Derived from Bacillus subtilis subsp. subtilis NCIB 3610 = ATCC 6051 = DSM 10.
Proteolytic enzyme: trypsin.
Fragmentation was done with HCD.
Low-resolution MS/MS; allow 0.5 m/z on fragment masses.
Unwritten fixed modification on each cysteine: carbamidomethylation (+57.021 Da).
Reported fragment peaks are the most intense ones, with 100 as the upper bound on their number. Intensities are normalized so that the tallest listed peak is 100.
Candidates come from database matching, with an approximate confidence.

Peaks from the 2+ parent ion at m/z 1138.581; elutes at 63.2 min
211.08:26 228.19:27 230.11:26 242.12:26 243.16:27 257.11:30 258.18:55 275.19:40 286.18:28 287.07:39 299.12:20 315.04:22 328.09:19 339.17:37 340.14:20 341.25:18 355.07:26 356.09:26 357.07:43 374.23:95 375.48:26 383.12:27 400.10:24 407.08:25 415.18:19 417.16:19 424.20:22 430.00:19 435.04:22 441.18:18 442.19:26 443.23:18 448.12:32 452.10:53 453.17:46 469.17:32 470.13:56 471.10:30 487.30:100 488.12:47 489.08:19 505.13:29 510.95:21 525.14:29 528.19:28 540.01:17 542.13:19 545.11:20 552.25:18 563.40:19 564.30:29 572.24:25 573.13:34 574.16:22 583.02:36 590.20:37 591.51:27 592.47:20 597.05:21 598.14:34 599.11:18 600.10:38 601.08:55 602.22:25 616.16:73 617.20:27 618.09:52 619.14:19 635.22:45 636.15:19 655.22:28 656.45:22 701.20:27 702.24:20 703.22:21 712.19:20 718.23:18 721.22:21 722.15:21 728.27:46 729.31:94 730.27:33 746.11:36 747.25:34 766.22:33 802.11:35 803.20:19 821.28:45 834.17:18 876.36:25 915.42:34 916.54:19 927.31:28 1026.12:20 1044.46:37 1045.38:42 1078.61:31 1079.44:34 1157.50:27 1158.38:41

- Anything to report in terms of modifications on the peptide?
  None.

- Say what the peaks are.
  257.11	y2-H2O
275.19	y2
315.04	b3-H2O
356.09	y3-H2O
374.23	y3
430.00	b4-H2O
448.12	b4
469.17	y4-H2O
487.30	y4
505.13	b5
600.10	b6-H2O
601.08	b6-NH3
602.22	b6-NH3 isotope
616.16	y5
617.20	y5 isotope
618.09	b6
619.14	b6 isotope
718.23	a7
728.27	b7-H2O
729.31	y6
730.27	y6 isotope
746.11	b7
876.36	y7
1078.61	y9

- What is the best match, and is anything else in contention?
  MSNDGLQPLIESDFIEIVQK
Chance of being right: 99%

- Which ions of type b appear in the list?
  b4, b5, b6 and b7.

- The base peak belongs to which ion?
  Ion: y4. m/z: 487.30. Corresponds to the last 4 residues (IVQK), charge 1+.

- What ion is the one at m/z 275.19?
  m/z 275.19: y2, the last 2 residues (QK), charge 1+.